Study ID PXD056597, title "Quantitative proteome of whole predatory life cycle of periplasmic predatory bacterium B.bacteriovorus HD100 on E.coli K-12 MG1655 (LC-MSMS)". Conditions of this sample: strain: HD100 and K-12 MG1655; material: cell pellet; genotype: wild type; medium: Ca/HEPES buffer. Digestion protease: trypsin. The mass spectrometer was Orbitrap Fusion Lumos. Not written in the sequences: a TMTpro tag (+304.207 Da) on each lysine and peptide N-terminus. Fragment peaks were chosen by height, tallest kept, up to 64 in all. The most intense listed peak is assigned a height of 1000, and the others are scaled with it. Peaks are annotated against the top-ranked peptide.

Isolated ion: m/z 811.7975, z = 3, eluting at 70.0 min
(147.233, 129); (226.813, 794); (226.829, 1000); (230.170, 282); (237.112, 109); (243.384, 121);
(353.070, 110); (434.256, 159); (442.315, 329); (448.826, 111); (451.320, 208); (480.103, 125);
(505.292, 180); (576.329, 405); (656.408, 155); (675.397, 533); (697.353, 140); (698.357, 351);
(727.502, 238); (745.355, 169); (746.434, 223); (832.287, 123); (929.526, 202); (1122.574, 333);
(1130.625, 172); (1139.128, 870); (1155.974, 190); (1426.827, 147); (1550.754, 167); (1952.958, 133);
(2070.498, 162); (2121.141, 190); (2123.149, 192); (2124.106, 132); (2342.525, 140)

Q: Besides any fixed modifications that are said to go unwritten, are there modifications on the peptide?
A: Modifications to report: none.

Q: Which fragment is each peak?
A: y1 (451.320), y2²⁺ (442.315), y6²⁺ (656.408), y7 (1426.827), y11²⁺ (929.526), b1 (434.256), b2 (505.292), b3 (576.329), b4 (675.397), b5 (746.434), b8 (1122.574), b12 (1550.754)

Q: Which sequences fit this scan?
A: EAAVAFNDLAEDKK
Confidence: almost certain
Next best: none found

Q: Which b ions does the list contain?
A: b1, b2, b3, b4, b5, b8 and b12.

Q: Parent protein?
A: Adventurous gliding motility protein U (Bd0417, Q6MQP3), residues 483 to 496.

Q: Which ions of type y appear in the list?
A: y1, y2, y6, y7 and y11.

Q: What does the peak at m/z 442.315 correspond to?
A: You are looking at y2²⁺ at m/z 442.315, which corresponds to the last 2 residues (KK), charge 2+.